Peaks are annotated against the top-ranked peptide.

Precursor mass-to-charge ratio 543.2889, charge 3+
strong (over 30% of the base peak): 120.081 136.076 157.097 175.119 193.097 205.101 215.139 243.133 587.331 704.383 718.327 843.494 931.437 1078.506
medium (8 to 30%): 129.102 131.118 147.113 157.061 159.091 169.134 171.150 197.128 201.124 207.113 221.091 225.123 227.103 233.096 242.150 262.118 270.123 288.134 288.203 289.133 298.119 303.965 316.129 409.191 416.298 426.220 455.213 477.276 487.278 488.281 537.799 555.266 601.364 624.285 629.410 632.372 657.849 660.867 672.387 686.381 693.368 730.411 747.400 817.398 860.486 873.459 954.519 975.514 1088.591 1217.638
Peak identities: y1-18 (129.102); y1 (147.113); a2 (215.139); b2-18 (225.123); b2 (243.133); y3 (416.298); y5 (632.372); y11^2+ (657.849); y12^2+ (693.368); y6 (747.400); y7 (860.486); y8 (975.514); y9 (1088.591); y10 (1217.638)
Top hit: LEAPELDLDSELRK (fairly confident)
Calculated mass: 1626.8465 Da | Precursor mass error: -1.0 ppm | Bonds covered: 10 of 13 | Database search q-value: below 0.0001 | Source protein: Titin (Ttn, A2ASS6) | Protein positions: 25808-25821 | Precursor neutral mass: 1626.845 Da | Stretches of unproven order: L1-E2, S10-E11, L12-R13
Another precursor seems to contribute: TMEWFNVYEHNR, 3+, precursor 542.58. Ions: y1 (175.119); b2 (233.096); y3 (426.220); y4 (555.266); y5 (718.327); y6 (817.398); y7 (931.437); y8 (1078.506)

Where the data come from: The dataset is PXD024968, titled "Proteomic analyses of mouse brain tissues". The sample analysed here came from Mus musculus. Proteolysis: trypsin. Data were collected with HCD fragmentation on Q Exactive HF.